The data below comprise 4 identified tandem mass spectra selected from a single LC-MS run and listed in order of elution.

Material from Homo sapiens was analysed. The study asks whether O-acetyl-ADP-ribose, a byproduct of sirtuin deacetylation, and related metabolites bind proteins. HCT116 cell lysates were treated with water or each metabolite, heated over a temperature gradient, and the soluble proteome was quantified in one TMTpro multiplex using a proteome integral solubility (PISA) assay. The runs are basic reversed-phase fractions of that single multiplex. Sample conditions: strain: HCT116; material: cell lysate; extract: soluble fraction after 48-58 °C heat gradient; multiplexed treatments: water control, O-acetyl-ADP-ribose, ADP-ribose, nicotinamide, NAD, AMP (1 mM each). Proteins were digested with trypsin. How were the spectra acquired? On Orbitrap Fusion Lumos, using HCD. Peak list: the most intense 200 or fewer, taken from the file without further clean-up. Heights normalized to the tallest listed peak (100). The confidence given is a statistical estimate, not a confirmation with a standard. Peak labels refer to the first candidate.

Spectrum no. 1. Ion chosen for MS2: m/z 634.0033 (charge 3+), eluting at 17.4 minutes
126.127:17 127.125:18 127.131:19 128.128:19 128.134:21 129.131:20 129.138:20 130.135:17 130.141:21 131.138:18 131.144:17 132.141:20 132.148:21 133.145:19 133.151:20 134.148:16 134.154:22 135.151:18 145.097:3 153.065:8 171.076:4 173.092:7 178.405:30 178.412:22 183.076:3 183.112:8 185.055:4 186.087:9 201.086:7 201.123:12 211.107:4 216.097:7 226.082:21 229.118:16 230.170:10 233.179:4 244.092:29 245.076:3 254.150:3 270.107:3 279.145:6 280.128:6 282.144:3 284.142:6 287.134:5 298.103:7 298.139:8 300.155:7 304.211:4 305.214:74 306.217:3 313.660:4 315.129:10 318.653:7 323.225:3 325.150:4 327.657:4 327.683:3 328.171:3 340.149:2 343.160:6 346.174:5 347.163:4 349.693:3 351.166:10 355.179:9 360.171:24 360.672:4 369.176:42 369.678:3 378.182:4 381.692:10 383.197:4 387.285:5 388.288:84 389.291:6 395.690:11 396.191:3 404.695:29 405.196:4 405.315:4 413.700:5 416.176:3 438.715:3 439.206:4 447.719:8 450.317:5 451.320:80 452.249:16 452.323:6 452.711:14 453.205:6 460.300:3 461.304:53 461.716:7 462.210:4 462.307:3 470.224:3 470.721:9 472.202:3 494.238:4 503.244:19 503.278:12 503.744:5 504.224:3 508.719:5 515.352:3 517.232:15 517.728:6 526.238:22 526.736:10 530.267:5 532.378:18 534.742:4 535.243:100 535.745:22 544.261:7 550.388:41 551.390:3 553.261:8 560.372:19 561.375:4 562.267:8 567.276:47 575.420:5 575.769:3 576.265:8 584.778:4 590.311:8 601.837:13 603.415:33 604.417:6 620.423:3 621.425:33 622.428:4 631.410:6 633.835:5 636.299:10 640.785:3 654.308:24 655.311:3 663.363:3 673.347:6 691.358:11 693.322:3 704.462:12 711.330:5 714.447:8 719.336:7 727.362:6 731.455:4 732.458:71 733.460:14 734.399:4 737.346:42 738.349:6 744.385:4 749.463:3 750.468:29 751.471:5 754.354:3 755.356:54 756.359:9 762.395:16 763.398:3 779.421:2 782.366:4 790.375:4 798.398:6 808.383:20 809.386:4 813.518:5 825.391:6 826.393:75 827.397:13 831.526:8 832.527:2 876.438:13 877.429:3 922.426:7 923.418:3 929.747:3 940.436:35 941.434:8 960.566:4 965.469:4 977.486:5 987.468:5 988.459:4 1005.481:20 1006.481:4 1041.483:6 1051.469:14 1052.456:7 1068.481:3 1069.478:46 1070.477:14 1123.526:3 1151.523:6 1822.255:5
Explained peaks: 451.320 y1, 550.388 y2, 621.425 y3, 732.458 y4, 831.526 y5, 960.566 y6, 452.249 b1, 567.276 b2, 654.308 b3, 755.356 b4, 826.393 b5, 940.436 b6, 1069.478 b7, 532.378 y2-H2O, 603.415 y3-H2O, 714.447 y4-H2O, 813.518 y5-H2O, 503.278 b2-CH4SO, 590.311 b3-CH4SO, 636.299 b3-H2O, 691.358 b4-CH4SO, 737.346 b4-H2O, 762.395 b5-CH4SO, 808.383 b5-H2O, 876.438 b6-CH4SO, 922.426 b6-H2O, 923.418 b6-NH3, 1005.481 b7-CH4SO, 1051.469 b7-H2O, 1052.456 b7-NH3, 1151.523 b8-NH3, 727.362 a4, 798.398 a5, 1041.483 a7, 282.144 internal VE[Dehydrated]A, 287.134 internal TAN, 315.129 internal ANE, 325.150 internal NEV-H2O, 340.149 internal EVE[Dehydrated], 343.160 internal NEV, 416.176 internal TANE, 305.214 tag ion, 126.127 reporter, 127.125 reporter, 127.131 reporter, 128.128 reporter, 128.134 reporter, 129.131 reporter, 129.138 reporter, 130.135 reporter, 130.141 reporter, 131.138 reporter, 131.144 reporter, 132.141 reporter, 132.148 reporter, 133.145 reporter, 133.151 reporter, 134.148 reporter, 134.154 reporter, 135.151 reporter, 306.217 tag ion isotope, 452.323 y1 isotope, 551.390 y2 isotope, 604.417 y3-H2O isotope, 622.428 y3 isotope, 655.311 b3 isotope, 733.460 y4 isotope, 738.349 b4-H2O isotope, 756.359 b4 isotope, 763.398 b5-CH4SO isotope, 809.386 b5-H2O isotope, 827.397 b5 isotope, 832.527 y5 isotope, 941.434 b6 isotope, 1006.481 b7-CH4SO isotope, 1070.477 b7 isotope
Proposed sequence: [TMTpro]-M[Oxidation]DSTANEVE[Dehydrated]AVK[TMTpro]
Est. probability: 90%

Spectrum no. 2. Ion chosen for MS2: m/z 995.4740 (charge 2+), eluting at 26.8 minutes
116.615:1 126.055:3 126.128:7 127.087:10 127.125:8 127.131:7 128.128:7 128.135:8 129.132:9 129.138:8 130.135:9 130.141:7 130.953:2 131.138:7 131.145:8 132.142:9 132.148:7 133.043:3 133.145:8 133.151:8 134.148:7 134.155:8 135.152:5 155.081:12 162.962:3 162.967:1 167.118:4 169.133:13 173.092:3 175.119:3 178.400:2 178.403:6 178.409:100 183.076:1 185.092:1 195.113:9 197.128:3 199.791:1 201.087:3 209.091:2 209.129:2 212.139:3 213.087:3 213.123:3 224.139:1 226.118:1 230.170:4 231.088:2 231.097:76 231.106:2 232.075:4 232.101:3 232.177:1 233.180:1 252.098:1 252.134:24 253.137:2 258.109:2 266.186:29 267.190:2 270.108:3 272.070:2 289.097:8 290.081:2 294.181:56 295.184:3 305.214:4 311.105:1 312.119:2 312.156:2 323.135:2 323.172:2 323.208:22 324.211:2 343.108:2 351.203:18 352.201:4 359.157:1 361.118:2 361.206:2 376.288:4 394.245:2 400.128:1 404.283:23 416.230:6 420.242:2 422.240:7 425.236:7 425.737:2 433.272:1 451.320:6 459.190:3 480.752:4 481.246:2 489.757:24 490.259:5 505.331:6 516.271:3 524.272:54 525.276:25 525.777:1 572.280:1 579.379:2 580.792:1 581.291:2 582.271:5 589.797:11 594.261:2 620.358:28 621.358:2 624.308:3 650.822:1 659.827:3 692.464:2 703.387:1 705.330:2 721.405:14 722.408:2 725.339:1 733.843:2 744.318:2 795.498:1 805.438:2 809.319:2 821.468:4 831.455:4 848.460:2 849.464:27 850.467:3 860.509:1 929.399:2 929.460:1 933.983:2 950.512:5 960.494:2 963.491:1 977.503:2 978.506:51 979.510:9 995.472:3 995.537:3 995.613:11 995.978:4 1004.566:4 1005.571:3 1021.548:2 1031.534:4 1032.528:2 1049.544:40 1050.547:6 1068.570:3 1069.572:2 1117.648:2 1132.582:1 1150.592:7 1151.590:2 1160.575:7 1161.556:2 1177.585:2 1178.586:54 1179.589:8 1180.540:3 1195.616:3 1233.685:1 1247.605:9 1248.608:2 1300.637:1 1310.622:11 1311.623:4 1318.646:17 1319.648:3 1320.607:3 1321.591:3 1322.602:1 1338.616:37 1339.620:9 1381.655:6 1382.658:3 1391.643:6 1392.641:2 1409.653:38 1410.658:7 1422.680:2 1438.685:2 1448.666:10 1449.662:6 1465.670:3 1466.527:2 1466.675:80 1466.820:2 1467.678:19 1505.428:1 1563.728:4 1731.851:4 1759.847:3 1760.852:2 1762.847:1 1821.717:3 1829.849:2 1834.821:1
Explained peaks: 231.097 y2, 524.272 y5, 581.291 y6, 404.283 b1, 505.331 b2, 620.358 b3, 721.405 b4, 849.464 b5, 978.506 b6, 1049.544 b7, 1178.586 b8, 1338.616 b9, 1409.653 b10, 1466.675 b11, 1563.728 b12, 1759.847 b14, 213.087 y2-H2O, 312.156 y3-H2O, 831.455 b5-H2O, 960.494 b6-H2O, 1031.534 b7-H2O, 1160.575 b8-H2O, 1161.556 b8-NH3, 1320.607 b9-H2O, 1321.591 b9-NH3, 1391.643 b10-H2O, 1448.666 b11-H2O, 376.288 a1, 821.468 a5, 950.512 a6, 1021.548 a7, 1150.592 a8, 1310.622 a9, 1381.655 a10, 1438.685 a11, 1731.851 a14, 995.472 precursor++, 127.087 internal GP-CO, 155.081 internal GP, 167.118 internal PP-CO, 169.133 internal PV-CO, 173.092 internal EA-CO, 183.076 internal EA-H2O, 195.113 internal PP, 197.128 internal PV, 201.087 internal EA, 226.118 internal AGP, 232.075 internal C[Carbamidomethyl]A, 252.134 internal GPP, 258.109 internal QE, 272.070 internal EC[Carbamidomethyl]-H2O, 289.097 internal C[Carbamidomethyl]AG, 290.081 internal EC[Carbamidomethyl], 294.181 internal PPV, 323.172 internal AGPP, 343.108 internal AEC[Carbamidomethyl]-H2O, 351.203 internal GPPV, 359.157 internal TQE, 361.118 internal AEC[Carbamidomethyl], 133.043 imm(C(cam)), 305.214 tag ion, 126.128 reporter, 127.125 reporter, 127.131 reporter, 128.128 reporter, 128.135 reporter, 129.132 reporter, 129.138 reporter, 130.135 reporter, 130.141 reporter, 131.138 reporter, 131.145 reporter, 132.142 reporter, 132.148 reporter, 133.145 reporter, 133.151 reporter, 134.148 reporter, 134.155 reporter, 135.152 reporter, 232.101 y2 isotope, 253.137 internal GPP isotope, 295.184 internal PPV isotope, 525.276 y5 isotope, 621.358 b3 isotope, 722.408 b4 isotope, 850.467 b5 isotope, 979.510 b6 isotope, 995.978 precursor++ isotope, 1050.547 b7 isotope, 1151.590 a8 isotope, 1179.589 b8 isotope, 1311.623 a9 isotope, 1322.602 b9-NH3 isotope, 1339.620 b9 isotope, 1382.658 a10 isotope, 1392.641 b10-H2O isotope, 1410.658 b10 isotope, 1449.662 b11-H2O isotope, 1467.678 b11 isotope, 1760.852 b14 isotope
Proposed sequence: [TMTpro]-VTDTQEAEC[Carbamidomethyl]AGPPVPD
Est. probability: 99%

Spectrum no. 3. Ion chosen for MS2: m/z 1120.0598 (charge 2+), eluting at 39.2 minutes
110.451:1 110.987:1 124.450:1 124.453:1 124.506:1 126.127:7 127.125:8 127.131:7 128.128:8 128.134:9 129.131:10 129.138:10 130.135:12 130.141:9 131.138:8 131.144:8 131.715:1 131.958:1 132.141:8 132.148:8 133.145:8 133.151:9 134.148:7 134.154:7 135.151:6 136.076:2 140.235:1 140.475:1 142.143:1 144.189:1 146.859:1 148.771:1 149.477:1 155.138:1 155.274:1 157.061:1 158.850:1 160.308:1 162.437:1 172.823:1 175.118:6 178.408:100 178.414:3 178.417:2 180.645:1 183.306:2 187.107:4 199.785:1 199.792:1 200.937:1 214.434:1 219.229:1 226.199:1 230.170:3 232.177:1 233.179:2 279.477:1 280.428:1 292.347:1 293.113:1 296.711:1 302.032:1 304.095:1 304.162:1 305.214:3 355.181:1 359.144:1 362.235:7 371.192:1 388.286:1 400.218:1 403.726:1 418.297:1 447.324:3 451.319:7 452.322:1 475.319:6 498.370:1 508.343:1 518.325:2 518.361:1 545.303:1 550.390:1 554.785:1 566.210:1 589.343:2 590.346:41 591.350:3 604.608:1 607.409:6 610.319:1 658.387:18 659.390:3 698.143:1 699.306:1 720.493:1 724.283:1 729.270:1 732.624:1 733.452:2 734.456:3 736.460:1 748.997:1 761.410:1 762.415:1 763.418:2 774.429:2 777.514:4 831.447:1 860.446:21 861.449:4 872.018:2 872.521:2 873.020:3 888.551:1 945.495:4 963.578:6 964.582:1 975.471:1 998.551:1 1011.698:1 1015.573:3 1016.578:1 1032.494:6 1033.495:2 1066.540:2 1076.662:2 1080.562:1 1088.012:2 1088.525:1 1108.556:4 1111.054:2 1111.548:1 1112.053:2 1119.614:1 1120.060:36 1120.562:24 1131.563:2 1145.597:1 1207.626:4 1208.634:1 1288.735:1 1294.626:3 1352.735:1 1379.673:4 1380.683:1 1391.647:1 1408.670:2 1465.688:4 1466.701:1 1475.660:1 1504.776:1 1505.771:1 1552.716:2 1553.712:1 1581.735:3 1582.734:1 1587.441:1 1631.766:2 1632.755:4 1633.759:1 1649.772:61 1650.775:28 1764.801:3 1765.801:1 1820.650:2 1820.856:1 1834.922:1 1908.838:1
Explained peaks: 175.118 y1, 304.162 y2, 545.303 y4, 658.387 y5, 860.446 y7, 975.471 y8, 1032.494 y9, 1131.563 y10, 1294.626 y11, 1408.670 y12, 1465.688 y13, 1552.716 y14, 1649.772 y15, 1764.801 y16, 362.235 b1, 475.319 b2, 590.346 b3, 774.429 b5, 831.447 b6, 945.495 b7, 1108.556 b8, 1207.626 b9, 1379.673 b11, 1581.735 b13, 400.218 y3-NH3, 1391.647 y12-NH3, 1631.766 y15-H2O, 1632.755 y15-NH3, 447.324 a2, 1080.562 a8, 1111.054 precursor-H2O++, 1120.060 precursor++, 371.192 internal QLE, 136.076 imm(Y), 305.214 tag ion, 126.127 reporter, 127.125 reporter, 127.131 reporter, 128.128 reporter, 128.134 reporter, 129.131 reporter, 129.138 reporter, 130.135 reporter, 130.141 reporter, 131.138 reporter, 131.144 reporter, 132.141 reporter, 132.148 reporter, 133.145 reporter, 133.151 reporter, 134.148 reporter, 134.154 reporter, 135.151 reporter, 591.350 b3 isotope, 659.390 y5 isotope, 861.449 y7 isotope, 1033.495 y9 isotope, 1111.548 precursor-H2O++ isotope, 1112.053 precursor-H2O++ 2nd isotope, 1120.562 precursor++ isotope, 1208.634 b9 isotope, 1380.683 b11 isotope, 1466.701 y13 isotope, 1553.712 y14 isotope, 1582.734 b13 isotope, 1633.759 y15-NH3 isotope, 1650.775 y15 isotope, 1765.801 y16 isotope
Proposed sequence: [TMTpro]-GIDPSGNYVGDSDLQLER
Est. probability: 99%

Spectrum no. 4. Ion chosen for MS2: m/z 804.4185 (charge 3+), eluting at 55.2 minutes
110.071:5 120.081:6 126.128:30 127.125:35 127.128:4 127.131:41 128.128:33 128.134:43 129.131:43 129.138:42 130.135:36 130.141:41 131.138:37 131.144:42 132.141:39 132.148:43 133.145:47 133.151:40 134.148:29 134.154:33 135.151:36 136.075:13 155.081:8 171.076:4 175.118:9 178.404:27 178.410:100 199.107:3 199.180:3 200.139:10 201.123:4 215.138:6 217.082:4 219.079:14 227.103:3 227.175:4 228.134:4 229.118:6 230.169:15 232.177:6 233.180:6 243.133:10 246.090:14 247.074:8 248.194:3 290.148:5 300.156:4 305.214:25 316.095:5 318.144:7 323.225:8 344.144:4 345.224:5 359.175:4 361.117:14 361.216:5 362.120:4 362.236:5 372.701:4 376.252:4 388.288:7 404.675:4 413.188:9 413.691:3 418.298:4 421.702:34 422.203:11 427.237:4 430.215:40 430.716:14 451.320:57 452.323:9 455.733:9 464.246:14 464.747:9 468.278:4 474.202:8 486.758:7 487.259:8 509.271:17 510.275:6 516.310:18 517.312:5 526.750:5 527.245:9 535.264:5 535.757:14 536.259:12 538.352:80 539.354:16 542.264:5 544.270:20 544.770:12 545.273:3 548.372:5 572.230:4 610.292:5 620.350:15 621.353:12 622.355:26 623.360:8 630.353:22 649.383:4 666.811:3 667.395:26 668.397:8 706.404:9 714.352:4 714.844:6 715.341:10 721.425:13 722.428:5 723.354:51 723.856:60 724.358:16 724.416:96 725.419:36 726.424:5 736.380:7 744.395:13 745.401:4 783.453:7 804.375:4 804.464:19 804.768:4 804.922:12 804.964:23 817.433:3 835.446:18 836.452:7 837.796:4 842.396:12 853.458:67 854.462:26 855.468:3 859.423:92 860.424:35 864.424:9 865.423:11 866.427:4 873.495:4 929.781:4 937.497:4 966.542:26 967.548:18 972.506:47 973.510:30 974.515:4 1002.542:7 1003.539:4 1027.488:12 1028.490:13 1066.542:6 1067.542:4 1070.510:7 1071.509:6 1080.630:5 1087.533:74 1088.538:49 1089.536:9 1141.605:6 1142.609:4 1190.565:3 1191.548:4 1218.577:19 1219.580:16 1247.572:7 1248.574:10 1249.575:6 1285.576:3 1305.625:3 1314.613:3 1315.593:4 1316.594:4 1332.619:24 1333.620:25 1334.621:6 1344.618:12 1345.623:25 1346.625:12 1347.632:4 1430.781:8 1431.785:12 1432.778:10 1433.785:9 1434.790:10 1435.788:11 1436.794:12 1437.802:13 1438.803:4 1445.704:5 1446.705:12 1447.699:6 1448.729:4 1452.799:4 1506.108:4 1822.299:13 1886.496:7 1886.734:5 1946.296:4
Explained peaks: 451.320 y1, 538.352 y2, 667.395 y3, 724.416 y4, 853.458 y5, 427.237 y5++, 966.542 y6, 516.310 b2, 630.353 b3, 744.395 b4, 859.423 b5, 972.506 b6, 1087.533 b7, 1218.577 b8, 1332.619 b9, 1445.704 b10, 649.383 y3-H2O, 706.404 y4-H2O, 835.446 y5-H2O, 842.396 b5-NH3, 1070.510 b7-NH3, 1314.613 b9-H2O, 1315.593 b9-NH3, 199.180 internal LL-CO, 200.139 internal NL-CO, 201.123 internal DI-CO, 215.138 internal LE-CO, 217.082 internal ES, 219.079 internal DM-CO, 227.175 internal LL, 228.134 internal NL, 229.118 internal DI, 243.133 internal LE, 246.090 internal MN, 247.074 internal DM, 300.156 internal LEG, 344.144 internal DID, 359.175 internal MNL, 361.117 internal DMN, 474.202 internal IDMN, 305.214 tag ion, 126.128 reporter, 127.125 reporter, 127.128 reporter, 127.131 reporter, 128.128 reporter, 128.134 reporter, 129.131 reporter, 129.138 reporter, 130.135 reporter, 130.141 reporter, 131.138 reporter, 131.144 reporter, 132.141 reporter, 132.148 reporter, 133.145 reporter, 133.151 reporter, 134.148 reporter, 134.154 reporter, 135.151 reporter, 362.120 internal DMN isotope, 452.323 y1 isotope, 517.312 b2 isotope, 539.354 y2 isotope, 668.397 y3 isotope, 725.419 y4 isotope, 726.424 y4 2nd isotope, 745.401 b4 isotope, 836.452 y5-H2O isotope, 854.462 y5 isotope, 855.468 y5 2nd isotope, 860.424 b5 isotope, 967.548 y6 isotope, 973.510 b6 isotope, 974.515 b6 2nd isotope, 1071.509 b7-NH3 isotope, 1088.538 b7 isotope, 1089.536 b7 2nd isotope, 1219.580 b8 isotope, 1316.594 b9-NH3 isotope, 1333.620 b9 isotope, 1334.621 b9 2nd isotope
Proposed sequence: [TMTpro]-PNNNDIDMNLLEGESK[TMTpro]
Est. probability: 99%